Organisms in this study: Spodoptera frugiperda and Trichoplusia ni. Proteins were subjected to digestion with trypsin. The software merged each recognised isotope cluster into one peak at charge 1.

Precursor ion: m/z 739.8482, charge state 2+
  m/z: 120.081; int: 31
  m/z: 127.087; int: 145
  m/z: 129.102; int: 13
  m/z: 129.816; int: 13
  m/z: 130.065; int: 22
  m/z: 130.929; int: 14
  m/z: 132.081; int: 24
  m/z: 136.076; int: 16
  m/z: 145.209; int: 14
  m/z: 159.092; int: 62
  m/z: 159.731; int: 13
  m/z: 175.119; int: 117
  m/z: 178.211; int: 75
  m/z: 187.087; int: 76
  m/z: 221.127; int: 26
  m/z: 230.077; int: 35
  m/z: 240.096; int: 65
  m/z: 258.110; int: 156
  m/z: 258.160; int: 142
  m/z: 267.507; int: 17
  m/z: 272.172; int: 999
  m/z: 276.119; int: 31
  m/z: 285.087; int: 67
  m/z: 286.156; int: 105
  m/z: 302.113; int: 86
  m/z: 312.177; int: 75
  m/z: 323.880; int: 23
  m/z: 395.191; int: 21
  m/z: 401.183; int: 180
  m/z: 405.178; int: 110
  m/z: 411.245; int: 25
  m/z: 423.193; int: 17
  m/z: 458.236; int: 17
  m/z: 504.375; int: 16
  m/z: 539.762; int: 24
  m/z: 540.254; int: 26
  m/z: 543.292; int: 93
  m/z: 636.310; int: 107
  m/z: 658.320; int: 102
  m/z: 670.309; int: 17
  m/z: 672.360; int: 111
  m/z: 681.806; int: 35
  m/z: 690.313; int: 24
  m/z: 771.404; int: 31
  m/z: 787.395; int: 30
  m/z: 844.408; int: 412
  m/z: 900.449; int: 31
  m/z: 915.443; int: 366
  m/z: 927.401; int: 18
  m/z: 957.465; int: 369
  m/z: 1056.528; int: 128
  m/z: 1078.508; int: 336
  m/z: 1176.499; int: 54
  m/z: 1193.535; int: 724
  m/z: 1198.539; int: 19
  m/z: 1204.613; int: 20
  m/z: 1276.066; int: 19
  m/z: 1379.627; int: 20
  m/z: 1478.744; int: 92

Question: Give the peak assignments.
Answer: 175.119 = y1 +R | 312.177 = y2 +H | 411.245 = y3 +V | 672.360 = y5 +NF | 787.395 = y6 +D | 844.408 = y7 +G | 915.443 = y8 +A | 1078.508 = y9 +Y | 539.762 = y9²⁺ | 1193.535 = y10 +D | 1379.627 = y11 +W | 690.313 = y11²⁺ | 286.156 = b2 +VW | 401.183 = b3 +D | 1176.499 = y10-NH3 | 681.806 = y11-NH3²⁺ | 258.160 = a2 | 230.077 = int. DN | 302.113 = int. WD | 120.081 = imm(F) | 136.076 = imm(Y) | 159.092 = imm(W)

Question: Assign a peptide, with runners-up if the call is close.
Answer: {"VWDYAGDNFVHR": "90%"}